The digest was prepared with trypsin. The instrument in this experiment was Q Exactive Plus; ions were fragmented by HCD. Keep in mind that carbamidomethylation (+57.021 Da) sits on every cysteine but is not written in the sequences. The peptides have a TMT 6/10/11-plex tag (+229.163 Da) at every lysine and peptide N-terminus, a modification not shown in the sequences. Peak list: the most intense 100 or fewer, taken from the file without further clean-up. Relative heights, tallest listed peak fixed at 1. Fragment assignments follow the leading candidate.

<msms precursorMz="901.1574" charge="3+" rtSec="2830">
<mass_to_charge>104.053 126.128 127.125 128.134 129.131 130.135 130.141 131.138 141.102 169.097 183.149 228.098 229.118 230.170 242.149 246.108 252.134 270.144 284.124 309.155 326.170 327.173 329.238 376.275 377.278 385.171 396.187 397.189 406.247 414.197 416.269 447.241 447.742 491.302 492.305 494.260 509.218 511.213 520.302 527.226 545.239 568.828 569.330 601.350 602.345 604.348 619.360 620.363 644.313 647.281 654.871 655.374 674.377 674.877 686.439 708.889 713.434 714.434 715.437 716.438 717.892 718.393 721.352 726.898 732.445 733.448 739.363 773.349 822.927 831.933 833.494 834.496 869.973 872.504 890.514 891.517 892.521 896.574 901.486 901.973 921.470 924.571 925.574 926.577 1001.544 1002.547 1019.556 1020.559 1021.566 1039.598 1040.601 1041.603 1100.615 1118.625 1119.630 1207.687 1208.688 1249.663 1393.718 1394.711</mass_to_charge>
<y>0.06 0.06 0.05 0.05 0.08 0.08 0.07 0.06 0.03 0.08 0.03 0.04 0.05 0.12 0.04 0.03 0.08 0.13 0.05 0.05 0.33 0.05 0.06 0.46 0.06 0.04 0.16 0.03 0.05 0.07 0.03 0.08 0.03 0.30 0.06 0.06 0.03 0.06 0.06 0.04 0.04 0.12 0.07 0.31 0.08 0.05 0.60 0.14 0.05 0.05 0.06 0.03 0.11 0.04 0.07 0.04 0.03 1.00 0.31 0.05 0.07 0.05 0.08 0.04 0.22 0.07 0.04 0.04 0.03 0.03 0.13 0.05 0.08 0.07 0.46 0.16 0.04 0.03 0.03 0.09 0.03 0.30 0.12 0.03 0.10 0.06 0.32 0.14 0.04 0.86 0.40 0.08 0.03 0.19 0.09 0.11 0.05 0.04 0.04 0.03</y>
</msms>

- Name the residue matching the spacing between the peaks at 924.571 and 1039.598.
  The separation is 115.027, consistent with aspartate (D) at residue mass 115.027.

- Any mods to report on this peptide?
  Modifications to report: none.

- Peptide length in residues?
  It contains 22 residues.

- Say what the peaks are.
  376.275 is y1 +K, 491.302 is y2 +D, 619.360 is y3 +Q, 732.445 is y4 +I, 833.494 is y5 +T, 890.514 is y6 +G, 1019.556 is y7 +E, 1118.625 is y8 +V, 1249.663 is y9 +M, 1393.718 is y11 +GS, 831.933 is y14++ +PAT, 329.238 is b1 +V, 416.269 is b2 +S, 601.350 is b4 +GQ, 714.434 is b5 +L, 924.571 is b7 +PI, 1039.598 is b8 +D, 1207.687 is b10 +PA, 872.504 is y6-H2O, 1001.544 is y7-H2O, 1100.615 is y8-H2O, 822.927 is y14-H2O++, 686.439 is a5, 896.574 is a7, 141.102 is int. PA-CO, 169.097 is int. PA, 228.098 is int. TGS-H2O, 229.118 is int. ID, 242.149 is int. QL, 246.108 is int. TGS, 252.134 is int. PAT-H2O, 270.144 is int. PAT, 284.124 is int. DPA, 326.170 is int. PID, 385.171 is int. DPAT, 414.197 is int. PATGS, 494.260 is int. PIDPA, 545.239 is int. PATGSM, 104.053 is M immonium, 230.170 is intact tag, 126.128 is tag reporter, 127.125 is tag reporter, 128.134 is tag reporter, 129.131 is tag reporter, 130.135 is tag reporter, 130.141 is tag reporter, 131.138 is tag reporter, 327.173 is int. PID iso1, 377.278 is y1 iso1, 492.305 is y2 iso1, 620.363 is y3 iso1, 715.437 is b5 iso1, 716.438 is b5 iso2, 733.448 is y4 iso1, 834.496 is y5 iso1, 891.517 is y6 iso1, 892.521 is y6 iso2, 925.574 is b7 iso1, 926.577 is b7 iso2, 1002.547 is y7-H2O iso1, 1020.559 is y7 iso1, 1021.566 is y7 iso2, 1040.601 is b8 iso1, 1041.603 is b8 iso2, 1119.630 is y8 iso1, 1208.688 is b10 iso1, 1394.711 is y11 iso1

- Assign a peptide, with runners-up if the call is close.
  VSGQLPIDPATGSMVEGTIQDK, probability 0.99

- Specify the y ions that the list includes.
  y1, y2, y3, y4, y5, y6, y7, y8, y9, y11 and y14.